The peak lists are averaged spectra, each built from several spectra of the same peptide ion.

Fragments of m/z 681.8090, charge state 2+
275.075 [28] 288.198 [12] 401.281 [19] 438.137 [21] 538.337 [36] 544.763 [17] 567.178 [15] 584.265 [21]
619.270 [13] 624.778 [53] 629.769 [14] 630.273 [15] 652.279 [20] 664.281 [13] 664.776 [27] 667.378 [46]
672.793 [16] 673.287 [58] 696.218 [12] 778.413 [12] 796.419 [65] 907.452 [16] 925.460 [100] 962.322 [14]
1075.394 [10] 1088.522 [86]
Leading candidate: NC(cam)YEEEHILR (prob. 99%)
Elemental formula: C57H87N17O20S
Calculated mass: 1361.6034 Da
Explained intensity: 84%
Residues whose order the peaks leave open: L9-R10
Interpreted peaks: y7 at 925.460, y8 at 1088.522, y6 at 796.419, p-17^2+ at 673.287, y9^2+ at 624.778, y5 at 667.378, y4 at 538.337, b2 at 275.075, b3 at 438.137, y3 at 401.281, y8^2+ at 544.763, p-18^2+ at 672.793, y7-18 at 907.452, b4 at 567.178, b7 at 962.322, y6-18 at 778.413, y2 at 288.198, b5 at 696.218, b8 at 1075.394

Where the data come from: Source organism: Zea mays. The experiment used CID for fragmentation.